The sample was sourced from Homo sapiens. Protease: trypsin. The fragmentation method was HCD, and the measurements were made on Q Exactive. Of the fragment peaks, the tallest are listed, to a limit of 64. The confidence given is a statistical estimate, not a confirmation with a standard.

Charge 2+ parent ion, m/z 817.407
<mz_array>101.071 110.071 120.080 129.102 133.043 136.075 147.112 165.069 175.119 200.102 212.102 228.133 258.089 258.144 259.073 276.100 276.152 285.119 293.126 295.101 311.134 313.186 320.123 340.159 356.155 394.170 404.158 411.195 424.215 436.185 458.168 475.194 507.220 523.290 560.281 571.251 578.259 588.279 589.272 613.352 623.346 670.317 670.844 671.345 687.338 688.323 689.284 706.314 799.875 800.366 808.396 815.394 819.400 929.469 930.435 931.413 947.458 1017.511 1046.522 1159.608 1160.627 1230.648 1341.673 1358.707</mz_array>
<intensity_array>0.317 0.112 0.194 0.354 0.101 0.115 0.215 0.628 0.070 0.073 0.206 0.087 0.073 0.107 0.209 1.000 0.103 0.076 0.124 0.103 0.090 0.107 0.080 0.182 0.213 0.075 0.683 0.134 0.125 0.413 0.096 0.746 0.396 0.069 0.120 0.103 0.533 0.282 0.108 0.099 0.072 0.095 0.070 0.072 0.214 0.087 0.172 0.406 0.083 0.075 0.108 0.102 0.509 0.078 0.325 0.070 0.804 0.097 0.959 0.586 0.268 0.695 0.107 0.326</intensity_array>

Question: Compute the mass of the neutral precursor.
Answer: Taking the proton mass 1.00728 off the m/z and then multiplying by 2 gives 1632.799 Da.

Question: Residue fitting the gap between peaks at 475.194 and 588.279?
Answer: It works out to 113.085, which fits leucine or isoleucine (L/I) (residue mass 113.084).

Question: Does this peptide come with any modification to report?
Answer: Yes. Modification(s): oxidation on M1 and carbamidomethylation on C12.

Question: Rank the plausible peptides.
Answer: M[Oxidation]QQALVQLQAAC[Carbamidomethyl]EK
Conf.: 0.99
Other candidates: none close

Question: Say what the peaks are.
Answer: 147.112 (y(1)); 276.152 (y(2)); 436.185 (y(3)); 507.220 (y(4)); 578.259 (y(5)); 706.314 (y(6)); 819.400 (y(7)); 947.458 (y(8)); 1046.522 (y(9)); 1159.608 (y(10)); 1230.648 (y(11)); 1358.707 (y(12)); 276.100 (b(2)); 404.158 (b(3)); 475.194 (b(4)); 588.279 (b(5)); 129.102 (y(1)-18); 258.144 (y(2)-18); 689.284 (y(6)-17); 930.435 (y(8)-17); 1341.673 (y(12)-17); 670.844 (y(12)-18^2); 671.345 (y(12)-17^2); 212.102 (b(2)-64); 258.089 (b(2)-18); 259.073 (b(2)-17); 340.159 (b(3)-64); 411.195 (b(4)-64); 458.168 (b(4)-17); 571.251 (b(5)-17); 623.346 (b(6)-64); 670.317 (b(6)-17); 560.281 (a(5)); 808.396 (parent-18^2); 200.102 (int. QA); 228.133 (int. VQ); 313.186 (int. QAL); 101.071 (Imm-Q); 133.043 (Imm-C(cam))

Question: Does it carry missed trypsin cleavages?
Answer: None.

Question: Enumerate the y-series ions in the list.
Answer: y1, y2, y3, y4, y5, y6, y7, y8, y9, y10, y11 and y12.

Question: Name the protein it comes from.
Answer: Angiomotin (AMOT, Q4VCS5), residues 606 to 619.

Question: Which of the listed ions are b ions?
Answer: b2, b3, b4 and b5.